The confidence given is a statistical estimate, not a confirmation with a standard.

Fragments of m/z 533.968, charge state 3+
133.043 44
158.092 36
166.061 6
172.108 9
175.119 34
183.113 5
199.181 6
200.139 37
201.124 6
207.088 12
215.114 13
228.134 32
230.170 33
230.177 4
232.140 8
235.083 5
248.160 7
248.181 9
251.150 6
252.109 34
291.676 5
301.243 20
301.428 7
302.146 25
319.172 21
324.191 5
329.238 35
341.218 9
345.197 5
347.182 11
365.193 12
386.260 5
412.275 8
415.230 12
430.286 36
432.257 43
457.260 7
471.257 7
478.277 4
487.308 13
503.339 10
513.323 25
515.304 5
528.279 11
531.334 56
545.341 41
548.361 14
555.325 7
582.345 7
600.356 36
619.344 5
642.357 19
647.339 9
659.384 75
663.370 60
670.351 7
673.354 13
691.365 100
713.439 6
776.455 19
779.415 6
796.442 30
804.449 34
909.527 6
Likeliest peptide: [+229.1629]-VTTC[+57.0215]IHNILSGR [confident, 99%]
PTMs: a TMT 6/10/11-plex tag on the N-terminus and carbamidomethylation on C4
Source protein: Oxysterol-binding protein-related protein 6 (Osbpl6, Q8BXR9)
Precursor neutral mass: 1598.882 Da
Marked peaks:
ion	m/z
C(cam) immonium	133.043
y1-NH3	158.092
y1	175.119
int(LS-H2O)	183.113
int(NI-CO)	200.139
int(LS)	201.124
y2-NH3	215.114
int(NI)	228.134
cleaved tag	230.170
y2	232.140
int(IH)	251.150
int(HN)	252.109
a1	301.243
y3-NH3	302.146
y3	319.172
b1	329.238
int(NIL)	341.218
int(IHN)	365.193
b2-H2O	412.275
y4-NH3	415.230
b2	430.286
y4	432.257
b6 2+	471.257
int(IHNI)	478.277
a3	503.339
b3-H2O	513.323
b7 2+	528.279
b3	531.334
y5	545.341
y6-NH3	642.357
y6	659.384
a4	663.370
b4-H2O	673.354
b4	691.365
a5	776.455
y7-NH3	779.415
y7	796.442
b5	804.449
y8	909.527

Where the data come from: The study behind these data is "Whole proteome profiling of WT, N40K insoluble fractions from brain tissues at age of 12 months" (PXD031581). The sample analysed here came from Mus musculus. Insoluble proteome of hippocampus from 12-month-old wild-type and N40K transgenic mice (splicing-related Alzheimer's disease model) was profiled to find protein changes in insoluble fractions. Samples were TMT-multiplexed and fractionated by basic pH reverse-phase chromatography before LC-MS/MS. Sample details: run type: fraction series; material: hippocampus; time: 12 months of age; extract: RIPA-insoluble fraction (8 M urea, 2% SDS); tmt mix: wild type and N40K transgenic; fraction: 32. Protein digestion was performed with trypsin. Instrument: Q Exactive HF; fragmentation: HCD.